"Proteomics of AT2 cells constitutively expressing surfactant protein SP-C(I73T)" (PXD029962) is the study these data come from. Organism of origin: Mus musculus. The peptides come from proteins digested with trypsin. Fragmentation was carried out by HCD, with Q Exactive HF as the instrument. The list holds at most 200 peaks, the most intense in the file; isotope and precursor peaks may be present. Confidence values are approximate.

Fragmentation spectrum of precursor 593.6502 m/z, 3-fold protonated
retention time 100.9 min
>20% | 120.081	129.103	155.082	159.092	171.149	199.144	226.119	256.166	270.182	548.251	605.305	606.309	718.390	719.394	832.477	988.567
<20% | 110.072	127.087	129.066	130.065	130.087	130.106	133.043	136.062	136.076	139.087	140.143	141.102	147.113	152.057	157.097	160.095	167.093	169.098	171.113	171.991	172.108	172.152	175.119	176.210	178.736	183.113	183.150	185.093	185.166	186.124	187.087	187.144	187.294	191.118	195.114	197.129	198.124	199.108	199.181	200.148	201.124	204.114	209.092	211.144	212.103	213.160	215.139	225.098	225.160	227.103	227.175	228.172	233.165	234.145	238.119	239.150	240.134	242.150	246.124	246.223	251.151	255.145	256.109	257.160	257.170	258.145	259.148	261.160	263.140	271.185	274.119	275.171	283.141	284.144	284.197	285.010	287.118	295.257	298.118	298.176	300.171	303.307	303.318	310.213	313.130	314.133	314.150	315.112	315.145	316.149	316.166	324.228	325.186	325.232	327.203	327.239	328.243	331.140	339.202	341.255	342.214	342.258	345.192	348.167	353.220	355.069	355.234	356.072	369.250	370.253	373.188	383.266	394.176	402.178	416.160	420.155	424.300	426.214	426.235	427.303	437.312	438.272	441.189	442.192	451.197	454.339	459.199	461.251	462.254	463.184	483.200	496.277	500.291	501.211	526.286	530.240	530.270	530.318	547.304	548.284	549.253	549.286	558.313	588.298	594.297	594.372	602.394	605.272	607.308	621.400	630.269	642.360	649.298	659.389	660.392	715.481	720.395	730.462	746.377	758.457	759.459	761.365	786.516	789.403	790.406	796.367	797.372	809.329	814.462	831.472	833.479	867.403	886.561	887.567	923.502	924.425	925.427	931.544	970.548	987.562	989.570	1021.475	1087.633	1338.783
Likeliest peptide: (+57.02)-KGVLFGVPGAFTPGC(+57.02)SK
Reliability: tentative
Competing matches: K(+57.02)GVLFGVPGAFTPGC(+57.02)SK (doubtful)
Precursor neutral mass: 1777.929 Da
Peak labels (first sequence): 120.081 is imm(F), 129.103 is y1-H2O, 130.087 is y1-NH3, 130.106 is y1-H2O+i, 133.043 is imm(C(cam)), 147.113 is y1, 186.124 is b1, 226.119 is b2-NH3, 234.145 is y2, 325.186 is b3-NH3, 342.214 is b3, 394.176 is y3, 438.272 is b4-NH3, 451.197 is y4, 530.240 is y5-H2O, 548.251 is y5, 549.253 is y5+i, 642.360 is b6-NH3, 649.298 is y6, 659.389 is b6, 660.392 is b6+i, 730.462 is a7, 758.457 is b7, 796.367 is y7, 797.372 is y7+i, 867.403 is y8, 924.425 is y9, 925.427 is y9+i, 1021.475 is y10